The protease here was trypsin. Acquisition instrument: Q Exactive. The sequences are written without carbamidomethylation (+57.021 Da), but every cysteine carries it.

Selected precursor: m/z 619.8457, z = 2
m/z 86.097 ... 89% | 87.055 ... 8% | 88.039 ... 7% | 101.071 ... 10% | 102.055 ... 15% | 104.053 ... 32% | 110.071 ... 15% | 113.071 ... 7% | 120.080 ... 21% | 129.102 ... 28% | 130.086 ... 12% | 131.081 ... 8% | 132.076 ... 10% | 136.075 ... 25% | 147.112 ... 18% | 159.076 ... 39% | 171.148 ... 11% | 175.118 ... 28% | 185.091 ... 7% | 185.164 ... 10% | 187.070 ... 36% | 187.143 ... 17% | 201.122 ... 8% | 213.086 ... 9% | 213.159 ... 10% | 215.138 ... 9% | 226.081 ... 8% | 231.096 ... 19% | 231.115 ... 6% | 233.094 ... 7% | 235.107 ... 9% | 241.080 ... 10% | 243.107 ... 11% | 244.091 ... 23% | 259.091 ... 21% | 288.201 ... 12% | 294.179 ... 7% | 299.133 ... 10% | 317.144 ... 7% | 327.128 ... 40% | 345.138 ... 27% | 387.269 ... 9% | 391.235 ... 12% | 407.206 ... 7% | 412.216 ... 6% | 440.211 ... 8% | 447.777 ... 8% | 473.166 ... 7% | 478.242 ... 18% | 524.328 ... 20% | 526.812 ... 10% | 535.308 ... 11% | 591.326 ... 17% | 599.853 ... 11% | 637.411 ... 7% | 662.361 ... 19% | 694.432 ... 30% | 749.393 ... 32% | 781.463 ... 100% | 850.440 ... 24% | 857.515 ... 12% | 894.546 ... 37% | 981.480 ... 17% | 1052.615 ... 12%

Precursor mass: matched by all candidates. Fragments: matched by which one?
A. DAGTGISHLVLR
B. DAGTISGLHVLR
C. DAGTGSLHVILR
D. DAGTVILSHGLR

It's B: DAGTISGLHVLR. Compare the matched b and y ions: 11 for A, 15 for B, 10 for C and 9 for D.

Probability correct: 99%
Assigned peaks:
* 86.097 = imm L/I
* 88.039 = a1
* 110.071 = imm H
* 159.076 = a2
* 175.118 = y1
* 185.164 = int. VL-CO
* 187.070 = b2
* 187.143 = int. TI-CO
* 201.122 = int. IS
* 213.159 = int. VL
* 215.138 = int. TI
* 226.081 = b3-H2O
* 244.091 = b3
* 288.201 = y2
* 317.144 = a4
* 327.128 = b4-H2O
* 345.138 = b4
* 387.269 = y3
* 391.235 = y7^2
* 440.211 = b5-H2O
* 447.777 = y8^2
* 524.328 = y4
* 526.812 = y10^2
* 637.411 = y5
* 694.432 = y6
* 781.463 = y7
* 894.546 = y8
* 1052.615 = y10